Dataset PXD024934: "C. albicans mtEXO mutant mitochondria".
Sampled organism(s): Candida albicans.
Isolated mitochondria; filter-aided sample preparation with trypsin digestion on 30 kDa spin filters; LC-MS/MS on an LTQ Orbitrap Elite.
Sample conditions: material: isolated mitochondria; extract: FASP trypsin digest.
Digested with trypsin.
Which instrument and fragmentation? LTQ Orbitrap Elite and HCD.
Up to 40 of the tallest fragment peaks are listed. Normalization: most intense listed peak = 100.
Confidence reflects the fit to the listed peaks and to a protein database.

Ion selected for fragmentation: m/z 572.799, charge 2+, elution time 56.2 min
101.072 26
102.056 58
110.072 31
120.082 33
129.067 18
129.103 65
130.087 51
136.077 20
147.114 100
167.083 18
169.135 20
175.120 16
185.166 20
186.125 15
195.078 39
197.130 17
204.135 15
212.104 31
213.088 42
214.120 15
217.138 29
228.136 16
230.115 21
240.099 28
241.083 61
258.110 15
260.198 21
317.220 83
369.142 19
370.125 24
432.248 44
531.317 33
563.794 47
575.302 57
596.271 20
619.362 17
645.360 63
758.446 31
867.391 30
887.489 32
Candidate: QEELNVDGIK - 99%
Modifications: none | Formula: C48H81N13O19 | Calculated monoisotopic mass: 1143.5772 Da | Bonds covered: 8 of 9 | Protein's organism: Candida albicans | Residues the ladder does not order: Q1-E2
Fragment annotation:
a1 101.07
imm. E 102.06
y1-H2O 129.10
y1-NH3 130.09
y1 147.11
int. NV-CO 186.13
int. NV 214.12
int. LN 228.14
a2 230.12
b2-H2O 240.10
b2-NH3 241.08
b2 258.11
y2 260.20
y3 317.22
b3-H2O 369.14
b3-NH3 370.13
y4 432.25
y5 531.32
parent-H2O 2+ 563.79
b5-H2O 596.27
y6 645.36
y7 758.45
b8-H2O 867.39
y8 887.49